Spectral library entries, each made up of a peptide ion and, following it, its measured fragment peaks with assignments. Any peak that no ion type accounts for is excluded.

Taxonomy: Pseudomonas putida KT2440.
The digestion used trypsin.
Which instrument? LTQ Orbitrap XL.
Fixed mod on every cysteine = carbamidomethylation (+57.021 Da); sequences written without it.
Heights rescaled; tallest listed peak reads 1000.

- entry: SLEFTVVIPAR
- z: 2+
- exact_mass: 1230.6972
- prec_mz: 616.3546
m/z  RelativeIntensity  label
173.128  1000  a2
555.359  731  y5
201.123  714  b2
755.474  574  y7
343.208  397  y3
654.427  394  y6
902.544  384  y8
120.081  364  immonium F
456.291  326  y4
330.164  246  b3
1031.585  220  y9
86.097  218  immonium L/I
326.177  96  y3-NH3
175.119  88  y1
249.123  28  internal FT
How sure: very high

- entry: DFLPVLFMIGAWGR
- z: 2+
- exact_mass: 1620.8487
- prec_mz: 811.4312
m/z  RelativeIntensity  label
1246.675  1000  y11
263.102  658  b2
235.107  654  a2
937.467  533  y8
197.128  438  internal PV
1050.553  434  y9
169.133  378  internal PV-CO
546.277  336  y5
790.400  310  y7
310.212  269  internal LPV
659.360  226  y6
120.081  90  immonium F
623.841  89  y11²⁺
1149.630  55  y10
457.281  27  internal FLPV
376.186  26  b3
489.253  24  y4
232.141  23  y2
How sure: very high

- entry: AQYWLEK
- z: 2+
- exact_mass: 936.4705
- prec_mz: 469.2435
m/z  RelativeIntensity  label
738.380  1000  y5
200.103  920  b2
183.076  820  b2-NH3
86.097  711  immonium L/I
389.238  477  y3
350.149  358  internal YW
136.076  328  immonium Y
276.156  325  y2
147.113  281  y1
129.102  272  y1-H2O
849.415  250  y6-NH3
258.144  244  y2-H2O
575.317  206  y4
424.717  168  y6-H2O²⁺
84.081  93  immonium K-NH3
159.091  93  immonium W
How sure: very high